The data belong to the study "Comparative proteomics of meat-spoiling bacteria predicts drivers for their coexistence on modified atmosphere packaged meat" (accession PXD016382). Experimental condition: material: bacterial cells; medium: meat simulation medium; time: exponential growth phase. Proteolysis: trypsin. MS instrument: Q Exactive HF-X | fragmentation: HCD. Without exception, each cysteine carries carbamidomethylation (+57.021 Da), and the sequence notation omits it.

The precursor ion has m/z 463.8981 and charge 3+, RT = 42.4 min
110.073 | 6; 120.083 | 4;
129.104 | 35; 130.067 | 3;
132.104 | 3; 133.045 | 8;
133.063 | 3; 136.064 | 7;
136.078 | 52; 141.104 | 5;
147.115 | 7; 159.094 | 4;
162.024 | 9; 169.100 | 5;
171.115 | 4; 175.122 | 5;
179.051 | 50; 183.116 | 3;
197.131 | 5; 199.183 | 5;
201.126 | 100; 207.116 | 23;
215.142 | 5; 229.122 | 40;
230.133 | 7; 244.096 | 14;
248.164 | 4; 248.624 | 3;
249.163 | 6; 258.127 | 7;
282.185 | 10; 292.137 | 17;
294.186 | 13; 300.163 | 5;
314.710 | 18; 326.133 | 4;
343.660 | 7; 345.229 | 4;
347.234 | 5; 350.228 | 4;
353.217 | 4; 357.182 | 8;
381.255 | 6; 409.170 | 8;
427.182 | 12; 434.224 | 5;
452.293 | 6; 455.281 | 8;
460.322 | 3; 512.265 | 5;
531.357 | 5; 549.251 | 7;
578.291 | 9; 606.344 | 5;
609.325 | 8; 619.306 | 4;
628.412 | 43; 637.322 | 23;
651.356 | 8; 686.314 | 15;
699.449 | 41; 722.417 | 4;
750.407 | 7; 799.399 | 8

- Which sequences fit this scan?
  1. AYDQLIHDVCR: near certain, 99%

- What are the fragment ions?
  {"Imm-Y": 136.078, "a2": 207.116, "y5": 686.314, "y9++": 578.291, "Imm-C(cam)": 133.045, "y6": 799.399, "y5++": 343.660, "y4": 549.251, "Imm-H": 110.073, "y8-NH3++": 512.265, "y1": 175.122, "y3": 434.224}

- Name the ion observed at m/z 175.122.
  Ion y1 is the peak at m/z 175.122: the last residue (R), charge 1+.

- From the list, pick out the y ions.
  y1, y3, y4, y5, y6 and y9.

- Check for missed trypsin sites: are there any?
  None present.

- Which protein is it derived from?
  1-deoxy-D-xylulose-5-phosphate synthase (dxs, A0A2X0QWQ0, Brochothrix thermosphacta), residues 367 to 377.